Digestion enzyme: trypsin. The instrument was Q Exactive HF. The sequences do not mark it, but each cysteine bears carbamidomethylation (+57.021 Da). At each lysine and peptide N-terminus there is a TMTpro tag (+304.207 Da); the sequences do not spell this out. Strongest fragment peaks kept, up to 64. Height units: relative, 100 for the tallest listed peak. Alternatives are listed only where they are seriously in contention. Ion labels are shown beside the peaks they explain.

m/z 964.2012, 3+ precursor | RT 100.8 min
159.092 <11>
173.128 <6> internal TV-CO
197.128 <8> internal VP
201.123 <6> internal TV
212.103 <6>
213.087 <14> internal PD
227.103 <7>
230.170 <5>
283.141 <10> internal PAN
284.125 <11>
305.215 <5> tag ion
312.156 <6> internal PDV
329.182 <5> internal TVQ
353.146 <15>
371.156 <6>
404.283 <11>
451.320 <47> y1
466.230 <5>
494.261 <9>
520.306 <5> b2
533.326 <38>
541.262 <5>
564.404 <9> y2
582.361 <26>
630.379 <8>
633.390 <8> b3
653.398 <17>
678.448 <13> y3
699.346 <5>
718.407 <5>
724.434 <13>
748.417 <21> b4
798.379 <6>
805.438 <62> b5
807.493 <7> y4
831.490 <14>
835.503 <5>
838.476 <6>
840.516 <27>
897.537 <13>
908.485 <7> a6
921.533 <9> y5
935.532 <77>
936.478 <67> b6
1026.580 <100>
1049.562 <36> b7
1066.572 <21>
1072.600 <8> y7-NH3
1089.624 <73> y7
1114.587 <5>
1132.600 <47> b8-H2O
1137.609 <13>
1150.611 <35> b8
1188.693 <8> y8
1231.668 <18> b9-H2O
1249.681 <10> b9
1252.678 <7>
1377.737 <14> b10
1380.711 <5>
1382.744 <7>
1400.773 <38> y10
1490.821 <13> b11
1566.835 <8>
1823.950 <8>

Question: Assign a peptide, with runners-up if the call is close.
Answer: {"TNLDGMITVQLPDVPANENIK": "firm"}
Probably co-isolated: VEPPLGEPEGSLGWAMPNAAMK (3+, m/z 963.84): b2 533.33, y2 582.36, b3 630.38, y3 653.40, y4 724.43, y5 838.48, b5 840.52, b6 897.54, y6 935.53, b7 1026.58, y7 1066.57, y8 1137.61, b9 1252.68, y10 1380.71, b13 1566.84, b15 1823.95